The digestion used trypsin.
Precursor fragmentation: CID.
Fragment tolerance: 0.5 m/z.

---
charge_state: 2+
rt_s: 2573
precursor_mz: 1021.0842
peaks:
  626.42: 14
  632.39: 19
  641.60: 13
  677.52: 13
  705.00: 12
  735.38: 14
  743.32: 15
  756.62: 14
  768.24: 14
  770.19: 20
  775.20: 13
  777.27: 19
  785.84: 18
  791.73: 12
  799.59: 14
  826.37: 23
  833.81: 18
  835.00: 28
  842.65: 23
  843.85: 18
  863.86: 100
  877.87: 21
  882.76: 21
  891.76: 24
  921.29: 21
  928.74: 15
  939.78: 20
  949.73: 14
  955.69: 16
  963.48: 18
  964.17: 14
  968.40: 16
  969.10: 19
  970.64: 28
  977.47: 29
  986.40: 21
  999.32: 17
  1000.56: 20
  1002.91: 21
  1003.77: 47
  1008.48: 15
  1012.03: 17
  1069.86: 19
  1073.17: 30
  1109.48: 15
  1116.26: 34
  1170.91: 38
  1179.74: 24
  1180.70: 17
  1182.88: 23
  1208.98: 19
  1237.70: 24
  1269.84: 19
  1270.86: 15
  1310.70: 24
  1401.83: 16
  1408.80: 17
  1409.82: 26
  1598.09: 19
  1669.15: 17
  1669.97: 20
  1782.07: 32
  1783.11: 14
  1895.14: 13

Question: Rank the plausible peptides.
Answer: VTDITNQSIVQRELALIK (99%)

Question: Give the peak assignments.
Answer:
m/z 863.86: y15(2+)
m/z 1782.07: b16
m/z 970.64: y8
m/z 891.76: b16(2+)
m/z 842.65: y7
m/z 1182.88: y10
m/z 921.29: y16(2+)
m/z 1669.97: b15 iso1
m/z 1598.09: b14
m/z 1069.86: y9
m/z 1269.84: y11
m/z 1669.15: b15
m/z 1012.03: precursor-18(2+)
m/z 1270.86: y11 iso1
m/z 756.62: y13(2+)
m/z 1783.11: b16 iso1
m/z 626.42: b6-18
m/z 1895.14: b17

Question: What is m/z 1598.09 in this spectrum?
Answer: m/z: 1598.09 | Ion: b14 | Description: the first 14 residues (VTDITNQSIVQREL), charge 1+